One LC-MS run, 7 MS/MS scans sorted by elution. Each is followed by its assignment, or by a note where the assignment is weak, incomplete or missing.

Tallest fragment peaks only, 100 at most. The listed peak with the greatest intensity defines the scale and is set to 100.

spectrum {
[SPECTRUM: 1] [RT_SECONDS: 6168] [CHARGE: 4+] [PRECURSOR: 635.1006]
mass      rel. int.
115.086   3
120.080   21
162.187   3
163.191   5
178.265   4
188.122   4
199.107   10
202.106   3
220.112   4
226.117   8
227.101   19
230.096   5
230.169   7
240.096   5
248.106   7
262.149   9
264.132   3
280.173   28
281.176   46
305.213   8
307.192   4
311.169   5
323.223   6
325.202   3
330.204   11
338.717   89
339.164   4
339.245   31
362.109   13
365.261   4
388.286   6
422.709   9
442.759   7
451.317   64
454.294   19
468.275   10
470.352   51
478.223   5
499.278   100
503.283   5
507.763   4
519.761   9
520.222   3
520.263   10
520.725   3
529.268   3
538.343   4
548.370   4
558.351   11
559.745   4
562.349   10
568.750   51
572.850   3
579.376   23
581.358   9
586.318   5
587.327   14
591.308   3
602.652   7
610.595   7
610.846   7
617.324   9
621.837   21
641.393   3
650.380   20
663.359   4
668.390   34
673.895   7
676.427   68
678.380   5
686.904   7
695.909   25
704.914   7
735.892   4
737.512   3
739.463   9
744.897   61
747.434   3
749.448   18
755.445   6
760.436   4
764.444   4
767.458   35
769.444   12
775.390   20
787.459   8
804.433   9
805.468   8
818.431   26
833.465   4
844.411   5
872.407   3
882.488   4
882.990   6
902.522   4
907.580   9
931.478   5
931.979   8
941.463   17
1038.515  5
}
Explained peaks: 451.317 = y1, 579.376 = y2, 676.427 = y3, 338.717 = y3 2+, 805.468 = y4, 902.522 = y5, 737.512 = b1, 503.283 = b3 2+, 587.327 = b5 2+, 744.897 = b8 2+, 818.431 = b9 2+, 931.478 = b11 2+, 562.349 = y2-NH3, 330.204 = y3-NH3 2+, 787.459 = y4-H2O, 442.759 = y5-H2O 2+, 907.580 = b3-H3PO4, 454.294 = b3-H3PO4 2+, 538.343 = b5-H3PO4 2+, 621.837 = b6-H2O 2+, 678.380 = b7-H2O 2+, 695.909 = b8-H3PO4 2+, 735.892 = b8-H2O 2+, 769.444 = b9-H3PO4 2+, 882.488 = b11-H3PO4 2+, 120.080 = imm F, 305.213 = tag ion, 882.990 = b11-H3PO4 2+ 13C, 931.979 = b11 2+ 13C
Leading candidate: [TMTpro]-K[TMTpro]TS[Phospho]PASLDFPEPQK[TMTpro]
P(correct): 90%
Next best: [TMTpro]-K[TMTpro]T[Phospho]SPASLDFPEPQK[TMTpro], 10%
Formula: C93[13C]21H185N20[15N]6O35P; Monoisotopic mass: 2536.3760 Da; Cleavages seen: 9 of 13; Measured neutral mass: 2536.373 Da; Order taken from the database: T2-S3, P4-A5, S6-D8

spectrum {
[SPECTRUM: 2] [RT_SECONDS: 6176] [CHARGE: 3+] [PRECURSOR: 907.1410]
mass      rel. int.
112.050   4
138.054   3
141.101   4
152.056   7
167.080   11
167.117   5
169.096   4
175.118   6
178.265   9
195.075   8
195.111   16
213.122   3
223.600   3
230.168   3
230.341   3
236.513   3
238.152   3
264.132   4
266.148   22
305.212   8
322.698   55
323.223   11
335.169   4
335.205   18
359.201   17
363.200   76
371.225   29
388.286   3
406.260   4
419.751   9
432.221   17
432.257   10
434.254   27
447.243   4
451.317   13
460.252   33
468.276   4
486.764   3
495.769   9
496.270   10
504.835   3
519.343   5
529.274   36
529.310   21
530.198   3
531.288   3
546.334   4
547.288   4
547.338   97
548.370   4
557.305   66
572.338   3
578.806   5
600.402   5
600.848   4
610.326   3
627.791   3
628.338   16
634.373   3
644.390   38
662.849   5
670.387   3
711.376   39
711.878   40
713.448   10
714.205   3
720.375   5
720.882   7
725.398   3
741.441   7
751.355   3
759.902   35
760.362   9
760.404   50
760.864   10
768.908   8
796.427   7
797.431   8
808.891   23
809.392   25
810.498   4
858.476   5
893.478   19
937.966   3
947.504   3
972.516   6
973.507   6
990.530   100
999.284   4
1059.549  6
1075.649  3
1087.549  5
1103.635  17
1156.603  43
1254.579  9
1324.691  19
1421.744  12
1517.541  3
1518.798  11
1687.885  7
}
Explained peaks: 175.118 = y1, 359.201 = y3, 460.252 = y4, 531.288 = y5, 266.148 = y5 2+, 628.338 = y6, 796.427 = y8, 893.478 = y9, 447.243 = y9 2+, 990.530 = y10, 495.769 = y10 2+, 1254.579 = y12, 627.791 = y12 2+, 760.362 = y15 2+, 808.891 = y16 2+, 434.254 = b1, 547.338 = b2, 644.390 = b3, 741.441 = b4, 1103.635 = b8, 610.326 = y6-H2O, 972.516 = y10-H2O, 973.507 = y10-NH3, 486.764 = y10-H2O 2+, 1059.549 = y11-H3PO4, 1156.603 = y12-H3PO4, 578.806 = y12-H3PO4 2+, 1324.691 = y14-H3PO4, 662.849 = y14-H3PO4 2+, 1421.744 = y15-H3PO4, 711.376 = y15-H3PO4 2+, 751.355 = y15-H2O 2+, 1518.798 = y16-H3PO4, 759.902 = y16-H3PO4 2+, 406.260 = a1, 519.343 = a2, 713.448 = a4, 141.101 = int PA-CO, 167.117 = int PP-CO, 169.096 = int PA, 195.111 = int PP, 363.200 = int PPPA, 530.198 = int PPAPS[Phospho], 557.305 = int PPPPPA, 305.212 = tag ion, 496.270 = y10 2+ 13C, 711.878 = y15-H3PO4 2+ 13C, 760.404 = y16-H3PO4 2+ 13C, 760.864 = y15 2+ 13C, 809.392 = y16 2+ 13C
Leading candidate: [TMTpro]-ELPPPPPAPPPAPS[Phospho]PPPAPATPSR
P(correct): 99%
Next best: none close
Formula: C117[13C]7H193N28[15N]2O36P; Monoisotopic mass: 2718.4107 Da; Cleavages seen: 15 of 23; Measured neutral mass: 2718.401 Da; Order taken from the database: P5-A8, P10-A12, P13-S14, P17-A18, P22-S23

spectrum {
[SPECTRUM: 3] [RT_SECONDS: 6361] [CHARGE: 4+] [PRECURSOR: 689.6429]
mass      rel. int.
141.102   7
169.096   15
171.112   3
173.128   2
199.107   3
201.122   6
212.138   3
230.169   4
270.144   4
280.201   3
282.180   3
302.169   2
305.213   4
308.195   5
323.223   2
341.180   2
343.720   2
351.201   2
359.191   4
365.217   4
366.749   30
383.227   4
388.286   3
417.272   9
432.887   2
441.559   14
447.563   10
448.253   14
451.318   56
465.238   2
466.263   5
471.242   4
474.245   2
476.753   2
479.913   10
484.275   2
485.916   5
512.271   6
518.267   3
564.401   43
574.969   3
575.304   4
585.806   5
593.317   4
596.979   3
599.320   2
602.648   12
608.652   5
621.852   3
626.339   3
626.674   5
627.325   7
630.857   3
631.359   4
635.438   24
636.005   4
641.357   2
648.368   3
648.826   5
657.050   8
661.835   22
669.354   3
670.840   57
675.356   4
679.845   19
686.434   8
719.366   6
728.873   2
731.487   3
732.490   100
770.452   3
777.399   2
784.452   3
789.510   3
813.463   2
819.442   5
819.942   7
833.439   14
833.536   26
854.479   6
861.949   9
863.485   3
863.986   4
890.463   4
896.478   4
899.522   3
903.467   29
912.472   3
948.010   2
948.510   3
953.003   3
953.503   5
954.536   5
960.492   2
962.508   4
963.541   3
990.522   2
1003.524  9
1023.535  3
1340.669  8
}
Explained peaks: 451.318 = y1, 564.401 = y2, 635.438 = y3, 732.490 = y4, 366.749 = y4 2+, 833.536 = y5, 417.272 = y5 2+, 476.753 = b5 2+, 1023.535 = b6, 512.271 = b6 2+, 585.806 = b7 2+, 679.845 = b9 2+, 485.916 = b10 3+, 518.267 = b11 3+, 833.439 = b12 2+, 861.949 = b13 2+, 574.969 = b13 3+, 912.472 = b14 2+, 608.652 = b14 3+, 675.356 = b16 3+, 686.434 = b3-H3PO4, 343.720 = b3-H3PO4 2+, 627.325 = b8-H2O 2+, 1340.669 = b9-H2O, 630.857 = b9-H3PO4 2+, 670.840 = b9-H2O 2+, 719.366 = b10-H2O 2+, 784.452 = b12-H3PO4 2+, 863.485 = b14-H3PO4 2+, 903.467 = b14-H2O 2+, 953.003 = b15-H2O 2+, 963.541 = b16-H3PO4 2+, 1003.524 = b16-H2O 2+, 141.102 = int PA-CO, 169.096 = int PA, 171.112 = int IG, 173.128 = int TV-CO, 199.107 = int TP, 201.122 = int TV, 270.144 = int TPA, 282.180 = int PAL, 302.169 = int TVT, 308.195 = int PPI, 359.191 = int GTVT, 365.217 = int PPIG, 383.227 = int TPAL, 466.263 = int PPIGT, 305.213 = tag ion, 575.304 = b13 3+ 13C, 631.359 = b9-H3PO4 2+ 13C, 863.986 = b14-H3PO4 2+ 13C, 953.503 = b15-H2O 2+ 13C
Leading candidate: [TMTpro]-RRS[Phospho]PAAFTSPPIGTVTPALK[TMTpro]
P(correct): 98%
Next best: none close
Formula: C109[13C]14H206N29[15N]4O35P; Monoisotopic mass: 2754.5443 Da; Cleavages seen: 14 of 19; Measured neutral mass: 2754.542 Da; Order taken from the database: R1-A5, T8-S9

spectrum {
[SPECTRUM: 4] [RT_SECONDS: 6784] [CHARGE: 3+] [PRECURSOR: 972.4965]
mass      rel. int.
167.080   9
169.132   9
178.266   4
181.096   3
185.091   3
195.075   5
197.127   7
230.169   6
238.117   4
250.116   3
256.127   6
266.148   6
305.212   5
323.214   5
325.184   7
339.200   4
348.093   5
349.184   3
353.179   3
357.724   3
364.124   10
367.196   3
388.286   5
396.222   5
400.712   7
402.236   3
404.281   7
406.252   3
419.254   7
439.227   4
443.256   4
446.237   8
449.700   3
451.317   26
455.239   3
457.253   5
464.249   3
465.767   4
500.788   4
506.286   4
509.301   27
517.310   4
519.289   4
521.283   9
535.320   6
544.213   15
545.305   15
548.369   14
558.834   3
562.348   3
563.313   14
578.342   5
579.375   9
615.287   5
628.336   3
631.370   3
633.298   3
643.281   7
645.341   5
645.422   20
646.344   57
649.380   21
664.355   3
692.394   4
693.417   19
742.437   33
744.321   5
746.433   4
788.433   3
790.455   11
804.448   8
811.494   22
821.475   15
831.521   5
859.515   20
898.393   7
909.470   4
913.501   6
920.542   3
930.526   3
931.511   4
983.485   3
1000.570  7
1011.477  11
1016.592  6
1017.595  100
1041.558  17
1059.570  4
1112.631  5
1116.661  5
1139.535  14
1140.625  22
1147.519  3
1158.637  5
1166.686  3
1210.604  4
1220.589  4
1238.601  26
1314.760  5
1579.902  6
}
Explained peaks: 451.317 = y1, 579.375 = y2, 693.417 = y3, 821.475 = y4, 920.542 = y5, 1017.595 = y6, 509.301 = y6 2+, 1116.661 = y7, 558.834 = y7 2+, 1314.760 = y9, 419.254 = b1, 506.286 = b2, 563.313 = b3, 744.321 = b4, 898.393 = b6, 1011.477 = b7, 1139.535 = b8, 1238.601 = b9, 562.348 = y2-NH3, 804.448 = y4-NH3, 1000.570 = y6-NH3, 500.788 = y6-NH3 2+, 692.394 = y10-H3PO4 2+, 1579.902 = y12-H3PO4, 790.455 = y12-H3PO4 2+, 646.344 = b4-H3PO4, 913.501 = b7-H3PO4, 1041.558 = b8-H3PO4, 1140.625 = b9-H3PO4, 1220.589 = b9-H2O, 983.485 = a7, 1210.604 = a9, 169.132 = int VP-CO, 197.127 = int VP, 325.184 = int QVP, 364.124 = int PVS[Phospho], 396.222 = int PGLQ, 439.227 = int PVQN, 305.212 = tag ion
Leading candidate: [TMTpro]-NSGT[Phospho]PGLQVPVS[Phospho]PTVPVQNQK[TMTpro]
P(correct): 95%
Next best: none close
Formula: C109[13C]14H207N29[15N]4O43P2; Monoisotopic mass: 2914.4852 Da; Cleavages seen: 16 of 20; Measured neutral mass: 2914.468 Da; Order taken from the database: P5-G6, P10-S12, P13-T14

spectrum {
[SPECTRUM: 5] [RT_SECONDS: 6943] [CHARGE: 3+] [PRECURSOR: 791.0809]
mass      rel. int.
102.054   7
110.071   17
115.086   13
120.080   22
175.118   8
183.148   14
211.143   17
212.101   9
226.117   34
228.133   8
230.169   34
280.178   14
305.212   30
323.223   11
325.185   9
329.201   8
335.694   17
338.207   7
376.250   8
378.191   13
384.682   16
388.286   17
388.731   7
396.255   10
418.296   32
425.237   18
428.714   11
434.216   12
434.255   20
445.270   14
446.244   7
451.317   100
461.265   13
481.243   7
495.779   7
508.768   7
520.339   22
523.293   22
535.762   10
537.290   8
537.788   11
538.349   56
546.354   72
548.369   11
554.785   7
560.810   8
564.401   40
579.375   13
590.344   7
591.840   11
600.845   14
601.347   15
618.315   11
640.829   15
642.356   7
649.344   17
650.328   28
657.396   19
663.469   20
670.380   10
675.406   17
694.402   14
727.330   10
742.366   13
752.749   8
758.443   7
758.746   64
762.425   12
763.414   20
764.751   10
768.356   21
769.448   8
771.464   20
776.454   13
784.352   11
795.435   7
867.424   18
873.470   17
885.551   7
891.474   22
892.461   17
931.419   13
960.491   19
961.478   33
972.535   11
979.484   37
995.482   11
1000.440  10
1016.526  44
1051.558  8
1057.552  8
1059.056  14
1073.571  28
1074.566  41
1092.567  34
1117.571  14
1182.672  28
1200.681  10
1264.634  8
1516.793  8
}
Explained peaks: 451.317 = y1, 538.349 = y2, 675.406 = y3, 338.207 = y3 2+, 776.454 = y4, 388.731 = y4 2+, 446.244 = y5 2+, 495.779 = y6 2+, 1200.681 = y8, 600.845 = y8 2+, 434.255 = b1, 649.344 = b3, 762.425 = b4, 891.474 = b5, 520.339 = y2-H2O, 657.396 = y3-H2O, 329.201 = y3-H2O 2+, 758.443 = y4-H2O, 972.535 = y6-H2O, 1182.672 = y8-H2O, 591.840 = y8-H2O 2+, 960.491 = b6-H3PO4, 1073.571 = b7-H3PO4, 425.237 = int PLVD, 102.054 = imm E, 110.071 = imm H, 305.212 = tag ion, 601.347 = y8 2+ 13C
Leading candidate: [TMTpro]-ETNLES[Phospho]LPLVDTHSK[TMTpro]
P(correct): 95%
Next best: none close
Formula: C88[13C]14H170N21[15N]4O36P; Monoisotopic mass: 2370.2329 Da; Cleavages seen: 11 of 14; Measured neutral mass: 2370.221 Da; Order taken from the database: T2-N3, S6-L7, P8-L9

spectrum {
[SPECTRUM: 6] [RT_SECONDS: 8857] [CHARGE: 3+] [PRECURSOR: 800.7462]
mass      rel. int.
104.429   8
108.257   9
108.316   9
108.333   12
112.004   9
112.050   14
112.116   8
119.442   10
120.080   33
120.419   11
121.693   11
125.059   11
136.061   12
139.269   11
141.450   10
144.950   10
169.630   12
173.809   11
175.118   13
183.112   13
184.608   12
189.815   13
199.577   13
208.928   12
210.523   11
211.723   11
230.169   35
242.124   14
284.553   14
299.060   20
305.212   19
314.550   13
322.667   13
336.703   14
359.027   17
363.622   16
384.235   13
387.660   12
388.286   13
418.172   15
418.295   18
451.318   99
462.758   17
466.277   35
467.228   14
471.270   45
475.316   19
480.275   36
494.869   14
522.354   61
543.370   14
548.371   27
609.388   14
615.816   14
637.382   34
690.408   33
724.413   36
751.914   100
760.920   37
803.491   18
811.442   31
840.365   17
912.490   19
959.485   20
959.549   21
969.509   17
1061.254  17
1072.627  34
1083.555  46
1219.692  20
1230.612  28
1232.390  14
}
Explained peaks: 451.318 = y1, 522.354 = y2, 637.382 = y3, 724.413 = y4, 811.442 = y5, 912.490 = y6, 969.509 = y7, 1083.555 = y9, 1230.612 = y10, 615.816 = y10 2+, 418.295 = b1, 475.316 = b2, 690.408 = b4, 803.491 = b5, 959.549 = b7-H3PO4, 1072.627 = b8-H3PO4, 1219.692 = b9-H3PO4, 120.080 = imm F, 305.212 = tag ion
Leading candidate: [TMTpro]-LGNTIS[Phospho]SLFGGGTSSDAK[TMTpro]
P(correct): 65%
Next best: [TMTpro]-LGNTISS[Phospho]LFGGGTSSDAK[TMTpro], 35%
Measured neutral mass: 2399.217 Da

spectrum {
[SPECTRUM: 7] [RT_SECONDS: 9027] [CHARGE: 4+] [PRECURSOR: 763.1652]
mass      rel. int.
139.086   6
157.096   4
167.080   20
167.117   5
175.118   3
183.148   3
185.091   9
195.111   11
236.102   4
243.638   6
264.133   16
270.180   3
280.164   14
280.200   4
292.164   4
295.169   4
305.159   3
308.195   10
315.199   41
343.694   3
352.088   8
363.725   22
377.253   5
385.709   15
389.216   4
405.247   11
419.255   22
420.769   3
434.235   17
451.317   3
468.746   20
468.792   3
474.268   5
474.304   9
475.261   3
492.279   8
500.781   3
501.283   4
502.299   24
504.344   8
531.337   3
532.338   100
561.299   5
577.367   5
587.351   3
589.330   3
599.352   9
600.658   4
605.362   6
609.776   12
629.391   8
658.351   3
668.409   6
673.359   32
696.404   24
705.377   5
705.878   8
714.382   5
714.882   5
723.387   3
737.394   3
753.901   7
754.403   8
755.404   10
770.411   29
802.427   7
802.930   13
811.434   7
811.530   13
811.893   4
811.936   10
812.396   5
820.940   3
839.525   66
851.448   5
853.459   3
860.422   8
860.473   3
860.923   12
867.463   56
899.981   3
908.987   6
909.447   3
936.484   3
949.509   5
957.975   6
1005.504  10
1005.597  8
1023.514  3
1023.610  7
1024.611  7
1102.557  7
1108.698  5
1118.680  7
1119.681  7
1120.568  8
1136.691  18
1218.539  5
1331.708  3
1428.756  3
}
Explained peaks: 175.118 = y1, 475.261 = y4, 673.359 = y6, 770.411 = y7, 385.709 = y7 2+, 867.463 = y8, 434.235 = y8 2+, 1218.539 = y11, 609.776 = y11 2+, 811.893 = y15 2+, 860.422 = y16 2+, 419.255 = b1, 532.338 = b2, 629.391 = b3, 839.525 = b5, 1023.610 = b7, 1136.691 = b8, 936.484 = y9-H3PO4, 468.746 = y9-H3PO4 2+, 1023.514 = y10-H3PO4, 1120.568 = y11-H3PO4, 714.382 = y14-H3PO4 2+, 811.434 = y16-H3PO4 2+, 1005.504 = y19-NH3 2+, 1005.597 = b7-H2O, 1118.680 = b8-H2O, 504.344 = a2, 811.530 = a5, 1108.698 = a8, 157.096 = int PS-CO, 167.080 = int PS-H2O, 167.117 = int PP-CO, 185.091 = int PS, 195.111 = int PP, 292.164 = int PPP, 308.195 = int LPP, 352.088 = int PSS[Phospho], 389.216 = int PPPP, 405.247 = int PPLP, 492.279 = int PPLPS, 502.299 = int PPPPL, 589.330 = int PSLPPP, 599.352 = int PPPPPL, 605.362 = int PPLPSL, 714.882 = y14-H3PO4 2+ 13C, 811.936 = y16-H3PO4 2+ 13C, 812.396 = y15 2+ 13C, 860.923 = y16 2+ 13C, 1024.611 = b7 13C, 1119.681 = b8-H2O 13C
Leading candidate: [TMTpro]-NLPPLPSLPPPPPPLPSS[Phospho]PPPTSVNR
P(correct): 98%
Next best: none close
Formula: C132[13C]7H223N32[15N]2O40P; Monoisotopic mass: 3048.6374 Da; Cleavages seen: 14 of 25; Measured neutral mass: 3048.632 Da; Order taken from the database: P4-L5, P6-S7, P12-L15, P16-S18, P21-T22, S23-N25

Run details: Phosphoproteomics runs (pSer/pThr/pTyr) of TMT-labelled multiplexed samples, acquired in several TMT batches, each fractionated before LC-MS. TMT-labelled peptides enriched for phosphopeptides (pS/pT/pY), fractionated, analysed by LC-MS with a 180 min gradient. The sample: fraction: 1. Peptides were produced with trypsin as the protease. The method of fragmentation was HCD.